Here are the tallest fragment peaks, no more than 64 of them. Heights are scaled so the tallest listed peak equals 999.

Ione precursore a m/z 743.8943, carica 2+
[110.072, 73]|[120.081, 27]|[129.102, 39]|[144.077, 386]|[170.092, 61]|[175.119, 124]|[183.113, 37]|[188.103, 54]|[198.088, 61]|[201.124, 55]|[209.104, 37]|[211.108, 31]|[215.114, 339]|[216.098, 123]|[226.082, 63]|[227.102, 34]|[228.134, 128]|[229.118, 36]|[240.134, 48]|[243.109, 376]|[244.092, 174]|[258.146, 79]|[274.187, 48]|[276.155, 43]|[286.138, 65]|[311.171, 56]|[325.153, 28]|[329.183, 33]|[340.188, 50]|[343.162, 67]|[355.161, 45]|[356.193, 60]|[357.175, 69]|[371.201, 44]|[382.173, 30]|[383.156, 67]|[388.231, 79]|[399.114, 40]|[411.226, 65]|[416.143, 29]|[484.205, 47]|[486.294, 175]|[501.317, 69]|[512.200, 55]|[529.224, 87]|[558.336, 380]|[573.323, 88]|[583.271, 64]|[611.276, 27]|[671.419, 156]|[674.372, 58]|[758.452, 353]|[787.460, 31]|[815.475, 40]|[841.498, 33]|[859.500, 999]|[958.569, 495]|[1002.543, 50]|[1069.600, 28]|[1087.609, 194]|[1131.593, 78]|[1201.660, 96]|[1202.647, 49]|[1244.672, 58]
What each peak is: 175.119 y1, 183.113 VT-H2O internal, 201.124 VT internal, 216.098 NE-CO internal, 226.082 NE-H2O internal, 228.134 LN internal, 229.118 DL internal, 244.092 NE internal, 258.146 a3, 274.187 y2, 286.138 b3, 343.162 DLN internal, 357.175 LNE internal, 371.201 y3-NH3, 382.173 b4-H2O, 383.156 b4-NH3, 388.231 y3, 501.317 y4, 512.200 b5-NH3, 529.224 b5, 558.336 y5, 671.419 y6, 758.452 y7, 841.498 y8-H2O, 859.500 y8, 958.569 y9, 1069.600 y10-H2O, 1087.609 y10, 1201.660 y11
Best match: GDLNEVTSLGLNVR
Certainty: almost certain
Calculated mass: 1485.7787 Da
Mass error: -3.1 ppm
Cleavages seen: 11 of 13
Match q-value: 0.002
Precursor neutral mass: 1485.774 Da
Order taken from the database: G1-L3

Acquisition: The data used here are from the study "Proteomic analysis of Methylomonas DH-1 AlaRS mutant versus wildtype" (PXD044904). The sample was prepared from Methylomonas sp. Recorded for this sample: strain: DH-1; material: cells; medium: nitrate mineral salts medium with 20% methane. The digestion used trypsin. Mass spectrometer: Q Exactive Plus. Fragmentation method: HCD.